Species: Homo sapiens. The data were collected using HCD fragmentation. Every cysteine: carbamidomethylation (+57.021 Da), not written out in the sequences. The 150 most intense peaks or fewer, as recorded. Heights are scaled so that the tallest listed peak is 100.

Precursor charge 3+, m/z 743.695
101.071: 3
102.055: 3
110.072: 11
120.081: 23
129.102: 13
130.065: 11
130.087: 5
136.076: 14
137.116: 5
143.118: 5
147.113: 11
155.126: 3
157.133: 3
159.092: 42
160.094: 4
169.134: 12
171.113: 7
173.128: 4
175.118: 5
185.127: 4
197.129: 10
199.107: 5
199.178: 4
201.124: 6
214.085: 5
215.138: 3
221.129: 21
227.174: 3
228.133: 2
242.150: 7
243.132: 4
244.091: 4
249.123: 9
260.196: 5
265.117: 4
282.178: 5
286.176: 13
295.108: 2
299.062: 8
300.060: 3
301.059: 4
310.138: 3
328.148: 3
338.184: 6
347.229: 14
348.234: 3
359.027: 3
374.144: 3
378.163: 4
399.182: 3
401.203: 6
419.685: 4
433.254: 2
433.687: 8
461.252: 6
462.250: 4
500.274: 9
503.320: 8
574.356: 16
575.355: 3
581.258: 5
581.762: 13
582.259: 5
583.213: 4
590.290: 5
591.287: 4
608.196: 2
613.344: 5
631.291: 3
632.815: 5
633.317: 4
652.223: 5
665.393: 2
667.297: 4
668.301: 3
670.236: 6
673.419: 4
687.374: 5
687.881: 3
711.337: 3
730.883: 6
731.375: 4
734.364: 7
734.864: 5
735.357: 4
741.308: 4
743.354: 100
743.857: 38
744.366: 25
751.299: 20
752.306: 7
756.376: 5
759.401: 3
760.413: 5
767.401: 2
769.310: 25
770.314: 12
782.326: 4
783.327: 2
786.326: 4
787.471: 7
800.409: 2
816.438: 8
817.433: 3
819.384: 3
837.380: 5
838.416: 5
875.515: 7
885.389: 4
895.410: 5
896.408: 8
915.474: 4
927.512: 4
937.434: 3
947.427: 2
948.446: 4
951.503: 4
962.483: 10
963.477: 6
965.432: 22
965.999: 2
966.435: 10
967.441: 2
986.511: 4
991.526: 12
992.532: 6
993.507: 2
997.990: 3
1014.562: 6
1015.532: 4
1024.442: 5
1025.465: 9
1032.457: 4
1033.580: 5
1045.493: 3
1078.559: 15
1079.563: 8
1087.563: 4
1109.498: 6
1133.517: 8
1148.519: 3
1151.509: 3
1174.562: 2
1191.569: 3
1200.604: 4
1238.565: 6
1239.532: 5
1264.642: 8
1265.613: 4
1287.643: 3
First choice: GEHGDSSVPVWSGM[Oxidation]NVAGVSLK
Probability correct: 0.99
Modified residues: oxidation on M14; Calculated monoisotopic mass: 2228.0532 Da; Bond coverage: 14 of 21; Protein: L-lactate dehydrogenase A chain (LDHA, P00338); Taxon: Homo sapiens; Order not shown by the fragments: G1-S6, G13-M14, G18-V19
Marked peaks:
| m/z | ion |
|---|---|
| 159.092 | immonium W |
| 769.310 | b(8) |
| 965.432 | b(10) |
| 751.299 | b(8)-H2O |
| 574.356 | y(6) |
| 1078.559 | y(11) |
| 347.229 | y(3) |
| 129.102 | y(1)-H2O |
| 991.526 | y(10) |
| 770.314 | b(8) isotope |
| 110.072 | immonium H |
| 147.113 | y(1) |
| 966.435 | b(10) isotope |
| 503.320 | y(5) |
| 1133.517 | b(11)-H2O |
| 1264.642 | y(12) |
| 433.687 | b(9)^2+ |
| 1079.563 | y(11) isotope |
| 752.306 | b(8)-H2O isotope |
| 787.471 | y(8) |
| 1014.562 | y(11)-CH4SO |
| 730.883 | y(14)^2+ |
| 1238.565 | b(12) |
| 992.532 | y(10) isotope |
| 670.236 | b(7) |
| 130.087 | y(1)-NH3 |
| 652.223 | b(7)-H2O |
| 632.815 | y(12)^2+ |
| 260.196 | y(2) |
| 583.213 | b(6) |
| 673.419 | y(7) |
| 160.094 | immonium W isotope |
| 633.317 | y(12)^2+ isotope |
| 575.355 | y(6) isotope |
| 102.055 | immonium E |
| 215.138 | y(4)-NH3^2+ |
| 1151.509 | b(11) |
| 937.434 | a(10) |
| 348.234 | y(3) isotope |
| 947.427 | b(10)-H2O |
| 228.133 | int(VAG) |
| 967.441 | b(10) 2nd isotope |